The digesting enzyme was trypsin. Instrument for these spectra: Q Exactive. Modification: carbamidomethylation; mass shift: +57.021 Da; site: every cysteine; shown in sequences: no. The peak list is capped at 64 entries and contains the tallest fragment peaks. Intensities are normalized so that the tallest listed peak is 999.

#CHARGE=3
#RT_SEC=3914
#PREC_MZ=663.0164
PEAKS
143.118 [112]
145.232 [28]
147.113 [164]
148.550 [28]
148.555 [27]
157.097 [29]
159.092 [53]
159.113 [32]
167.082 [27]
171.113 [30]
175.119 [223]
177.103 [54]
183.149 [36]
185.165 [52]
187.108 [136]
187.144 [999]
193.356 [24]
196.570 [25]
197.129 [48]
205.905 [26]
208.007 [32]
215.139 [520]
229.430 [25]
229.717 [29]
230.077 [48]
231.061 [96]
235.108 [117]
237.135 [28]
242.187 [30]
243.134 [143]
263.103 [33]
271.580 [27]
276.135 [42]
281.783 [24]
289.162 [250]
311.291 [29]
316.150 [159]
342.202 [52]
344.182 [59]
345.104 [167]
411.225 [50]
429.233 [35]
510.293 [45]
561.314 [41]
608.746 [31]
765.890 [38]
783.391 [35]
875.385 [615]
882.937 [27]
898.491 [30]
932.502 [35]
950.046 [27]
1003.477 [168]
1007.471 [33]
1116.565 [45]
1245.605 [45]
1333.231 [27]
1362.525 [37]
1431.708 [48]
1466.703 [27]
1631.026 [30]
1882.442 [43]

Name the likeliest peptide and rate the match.
TLELVSVEIKPSSEADNR
Estimated probability: 99%

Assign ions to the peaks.
y1 175.12 | y2 289.16 | y8 875.39 | y9 1003.48 | y10 1116.57 | y11 1245.61 | y13 1431.71 | y14++ 765.89 | b2 215.14 | b3 344.18 | b2-H2O 197.13 | a2 187.14 | VS-CO internal 159.11 | VS internal 187.11 | DN internal 230.08 | IK internal 242.19 | LE internal 243.13 | SVE internal 316.15 | ELV internal 342.20 | ELVS internal 429.23